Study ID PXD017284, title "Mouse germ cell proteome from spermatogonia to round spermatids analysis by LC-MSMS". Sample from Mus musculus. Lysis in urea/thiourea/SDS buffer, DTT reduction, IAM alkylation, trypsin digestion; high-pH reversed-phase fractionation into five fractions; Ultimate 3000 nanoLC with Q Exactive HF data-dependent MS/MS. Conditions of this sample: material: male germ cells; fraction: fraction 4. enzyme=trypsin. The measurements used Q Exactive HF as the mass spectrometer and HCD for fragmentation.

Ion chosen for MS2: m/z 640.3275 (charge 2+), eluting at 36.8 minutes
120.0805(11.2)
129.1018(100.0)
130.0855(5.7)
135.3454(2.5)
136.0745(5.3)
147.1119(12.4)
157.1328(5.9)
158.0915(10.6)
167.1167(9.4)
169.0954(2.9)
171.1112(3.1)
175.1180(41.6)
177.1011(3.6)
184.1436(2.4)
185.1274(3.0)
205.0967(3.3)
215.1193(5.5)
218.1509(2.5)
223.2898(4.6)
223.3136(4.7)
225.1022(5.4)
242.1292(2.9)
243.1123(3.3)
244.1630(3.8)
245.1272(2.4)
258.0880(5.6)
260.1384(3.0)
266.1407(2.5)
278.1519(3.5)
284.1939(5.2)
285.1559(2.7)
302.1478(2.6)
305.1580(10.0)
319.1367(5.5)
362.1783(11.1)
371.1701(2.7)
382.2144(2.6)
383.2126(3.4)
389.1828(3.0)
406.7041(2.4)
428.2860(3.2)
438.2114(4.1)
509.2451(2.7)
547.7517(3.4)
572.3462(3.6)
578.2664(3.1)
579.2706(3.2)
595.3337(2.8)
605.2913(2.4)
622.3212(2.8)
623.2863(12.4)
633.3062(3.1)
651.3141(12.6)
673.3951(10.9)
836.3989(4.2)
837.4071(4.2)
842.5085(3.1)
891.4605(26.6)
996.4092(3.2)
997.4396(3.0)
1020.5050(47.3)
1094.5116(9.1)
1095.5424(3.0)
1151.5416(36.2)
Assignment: KMESMTNAVLR (99%)
PTMs: none; Elemental formula: C52H94N16O17S2; Precursor mass error: -1.5 ppm; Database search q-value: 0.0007; Protein's organism: Mus musculus; Measured neutral mass: 1278.640 Da
Identified fragments: 175.12 is y1+ | 572.35 is y5+ | 673.40 is y6+ | 891.46 is y8+ | 1020.51 is y9+ | 1151.54 is y10+ | 260.14 is b2+ | 389.18 is b3+ | 158.09 is y1-NH3+ | 242.13 is b2-H2O+ | 243.11 is b2-NH3+ | 371.17 is b3-H2O+ | 284.19 is internal AVL